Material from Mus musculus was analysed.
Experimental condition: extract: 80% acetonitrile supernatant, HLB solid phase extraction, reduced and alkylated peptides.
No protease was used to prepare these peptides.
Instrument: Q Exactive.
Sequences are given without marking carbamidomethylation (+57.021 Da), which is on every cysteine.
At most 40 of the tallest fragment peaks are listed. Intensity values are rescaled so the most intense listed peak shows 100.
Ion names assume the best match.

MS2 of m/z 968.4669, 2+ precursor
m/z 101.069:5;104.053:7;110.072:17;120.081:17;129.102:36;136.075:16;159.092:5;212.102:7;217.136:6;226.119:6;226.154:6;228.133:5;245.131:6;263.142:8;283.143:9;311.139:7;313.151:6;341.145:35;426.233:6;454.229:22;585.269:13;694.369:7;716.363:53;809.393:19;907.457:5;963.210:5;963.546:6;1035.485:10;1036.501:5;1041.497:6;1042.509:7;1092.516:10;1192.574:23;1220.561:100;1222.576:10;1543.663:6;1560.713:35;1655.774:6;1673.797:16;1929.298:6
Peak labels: 101.069: immonium Q; 104.053: immonium M; 120.081: immonium F; 136.075: immonium Y; 212.102: internal PGG; 226.119: internal QP; 228.133: internal LN; 245.131: y_2-H2O; 263.142: y_2; 283.143: a_2; 311.139: b_2; 341.145: internal PGGE; 454.229: internal PGGEL; 585.269: internal PGGELM; 694.369: b_5; 716.363: y_7; 809.393: b_6; 1035.485: b_8; 1092.516: b_9; 1192.574: a_10; 1220.561: b_10; 1543.663: b_14-NH3; 1560.713: b_14; 1655.774: b_15-H2O; 1673.797: b_15
Peptide: FYLNRDPEGQPGGELML
How sure: 99%
Mods: none | Chemical formula: C86H130N22O27S | Precursor error: -0.2 ppm | Intensity explained: 77% | Backbone bonds with an ion: 8 of 16 | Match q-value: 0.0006 | Neutral mass: 1934.919 Da